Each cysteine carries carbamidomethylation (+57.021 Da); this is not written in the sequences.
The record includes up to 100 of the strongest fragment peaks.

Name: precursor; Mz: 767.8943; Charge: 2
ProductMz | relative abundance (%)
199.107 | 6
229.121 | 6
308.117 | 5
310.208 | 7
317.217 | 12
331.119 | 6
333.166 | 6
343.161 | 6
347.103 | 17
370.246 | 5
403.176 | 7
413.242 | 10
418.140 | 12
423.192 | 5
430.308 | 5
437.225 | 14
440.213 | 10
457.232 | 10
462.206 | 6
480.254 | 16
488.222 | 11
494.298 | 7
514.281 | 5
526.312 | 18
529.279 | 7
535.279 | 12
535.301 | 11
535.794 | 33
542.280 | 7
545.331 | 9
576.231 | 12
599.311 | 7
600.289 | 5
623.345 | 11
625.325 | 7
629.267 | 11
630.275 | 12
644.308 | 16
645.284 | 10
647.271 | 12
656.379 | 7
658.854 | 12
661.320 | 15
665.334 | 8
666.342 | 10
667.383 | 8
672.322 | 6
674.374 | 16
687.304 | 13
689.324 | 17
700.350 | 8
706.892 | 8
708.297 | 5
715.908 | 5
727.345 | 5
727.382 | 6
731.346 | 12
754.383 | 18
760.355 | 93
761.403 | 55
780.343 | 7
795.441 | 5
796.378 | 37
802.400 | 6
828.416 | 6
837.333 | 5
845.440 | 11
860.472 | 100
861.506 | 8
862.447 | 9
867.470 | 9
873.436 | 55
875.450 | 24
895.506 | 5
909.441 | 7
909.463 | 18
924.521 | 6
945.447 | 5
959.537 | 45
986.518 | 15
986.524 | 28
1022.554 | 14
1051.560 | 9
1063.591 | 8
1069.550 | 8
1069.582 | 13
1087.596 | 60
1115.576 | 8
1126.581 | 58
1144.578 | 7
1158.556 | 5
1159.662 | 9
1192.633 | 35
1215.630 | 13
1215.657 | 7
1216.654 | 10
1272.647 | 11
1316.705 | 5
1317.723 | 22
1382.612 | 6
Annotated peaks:
1192.63	y10
754.38	y6
623.35	y5
440.21	b4
867.47	y7
494.30	y4
343.16	b3
423.19	b4-NH3
What it could be:
- NVEPEVLMESLFK [strong, 90%]
Modifications: none
Formula: C69H111N15O22S
Mass error: -0.5 ppm
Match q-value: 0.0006
From protein: DNA topoisomerase 4 subunit A (parC, O54478)
Taxon: Caulobacter vibrioides
Observed mass: 1533.774 Da
Stretches of unproven order: N1-E3, E5-V6, S10-K13

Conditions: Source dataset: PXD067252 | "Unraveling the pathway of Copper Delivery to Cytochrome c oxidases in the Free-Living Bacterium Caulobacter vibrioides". The sample analysed here came from Caulobacter vibrioides NA1000. Sample details: strain: NA1000; material: whole cells. Protein digestion was performed with trypsin. The instrument was timsTOF Pro.